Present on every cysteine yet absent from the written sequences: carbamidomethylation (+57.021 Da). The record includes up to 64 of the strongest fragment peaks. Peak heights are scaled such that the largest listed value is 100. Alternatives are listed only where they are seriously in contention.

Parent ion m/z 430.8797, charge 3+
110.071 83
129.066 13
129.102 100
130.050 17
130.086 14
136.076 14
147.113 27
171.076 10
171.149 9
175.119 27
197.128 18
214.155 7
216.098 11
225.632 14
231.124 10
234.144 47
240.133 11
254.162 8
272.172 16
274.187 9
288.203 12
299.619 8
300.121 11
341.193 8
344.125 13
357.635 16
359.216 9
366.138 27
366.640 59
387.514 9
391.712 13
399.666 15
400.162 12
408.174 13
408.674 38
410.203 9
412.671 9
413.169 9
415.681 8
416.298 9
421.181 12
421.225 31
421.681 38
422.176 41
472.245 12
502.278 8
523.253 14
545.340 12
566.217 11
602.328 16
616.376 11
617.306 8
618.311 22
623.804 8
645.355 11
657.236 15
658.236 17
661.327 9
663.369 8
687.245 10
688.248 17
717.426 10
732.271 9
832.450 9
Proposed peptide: NTNEDTAEKLR
ID confidence: strong
Also possible: nothing close
Elemental formula: C51H87N17O22
Precursor error: -3.0 ppm
Cleavages seen: 8 of 10
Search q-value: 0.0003
Observed mass: 1289.617 Da
Peak annotations: [(175.12, "y1"), (288.20, "y2"), (416.30, "y3"), (545.34, "y4"), (616.38, "y5"), (717.43, "y6"), (359.22, "y6²⁺"), (832.45, "y7"), (216.10, "b2"), (472.25, "y8-H2O²⁺"), (658.24, "b6-NH3")]

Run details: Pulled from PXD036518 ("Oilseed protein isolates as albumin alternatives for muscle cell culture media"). Sample conditions: organism: Glycine max; material: soybean protein isolate; extract: alkaline extraction, acid precipitation, soluble at pH 7.2, ultrafiltration 3 kDa. The sample was digested using trypsin. Precursors were fragmented using HCD; instrument: Orbitrap Exploris 480.